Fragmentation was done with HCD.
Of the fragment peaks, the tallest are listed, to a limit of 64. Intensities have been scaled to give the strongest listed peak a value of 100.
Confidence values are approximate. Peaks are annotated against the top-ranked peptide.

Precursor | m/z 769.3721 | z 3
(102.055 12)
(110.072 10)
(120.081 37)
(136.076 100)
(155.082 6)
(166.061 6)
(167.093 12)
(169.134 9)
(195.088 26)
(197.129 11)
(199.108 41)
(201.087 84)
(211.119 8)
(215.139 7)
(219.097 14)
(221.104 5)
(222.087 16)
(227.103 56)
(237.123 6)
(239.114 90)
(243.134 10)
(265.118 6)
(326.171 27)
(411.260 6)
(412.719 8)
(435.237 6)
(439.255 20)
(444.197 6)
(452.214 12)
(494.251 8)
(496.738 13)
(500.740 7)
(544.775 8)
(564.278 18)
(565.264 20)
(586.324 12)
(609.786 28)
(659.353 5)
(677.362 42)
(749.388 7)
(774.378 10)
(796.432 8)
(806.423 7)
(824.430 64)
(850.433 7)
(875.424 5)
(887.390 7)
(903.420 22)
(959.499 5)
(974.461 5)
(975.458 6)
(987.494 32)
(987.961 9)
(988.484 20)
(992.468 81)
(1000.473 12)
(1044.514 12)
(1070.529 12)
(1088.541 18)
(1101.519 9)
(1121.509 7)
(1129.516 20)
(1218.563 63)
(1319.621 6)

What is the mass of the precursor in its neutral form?
From (m/z − 1.00728) × 3 we get 2305.094 Da.

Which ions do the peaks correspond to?
219.097 y2; 992.468 y8; 496.738 y8^2+; 1121.509 y9; 1218.563 y10; 609.786 y10^2+; 1319.621 y11; 239.114 b2; 435.237 b4; 564.278 b5; 677.362 b6; 824.430 b7; 412.719 b7^2+; 987.494 b8; 494.251 b8^2+; 1088.541 b9; 544.775 b9^2+; 987.961 b16^2+; 1044.514 b17^2+; 201.087 y2-H2O; 974.461 y8-H2O; 221.104 b2-H2O; 659.353 b6-H2O; 806.423 b7-H2O; 1070.529 b9-H2O; 211.119 a2; 796.432 a7; 959.499 a8; 169.134 internal PV-CO; 197.129 internal PV; 199.108 internal TP; 215.139 internal EI-CO; 227.103 internal PE; 237.123 internal YT-CO; 243.134 internal EI; 265.118 internal YT; 326.171 internal PVE; 439.255 internal PVEI; 586.324 internal PVEIF; 749.388 internal PVEIFY; 774.378 internal PERDYL; 102.055 immonium E; 110.072 immonium H; 120.081 immonium F; 136.076 immonium Y; 975.458 y8-H2O isotope

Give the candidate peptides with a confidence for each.
* THPVEIFYTPEPERDYLEA (99%)

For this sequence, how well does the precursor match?
The error is +1.8 ppm relative to the theoretical m/z of 769.3707.

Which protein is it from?
ATP-dependent RNA helicase DHX15 (DHX15, O43143), residues 316 to 334.

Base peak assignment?
mz=136.076; ion=immonium Y; description=the immonium ion of tyrosine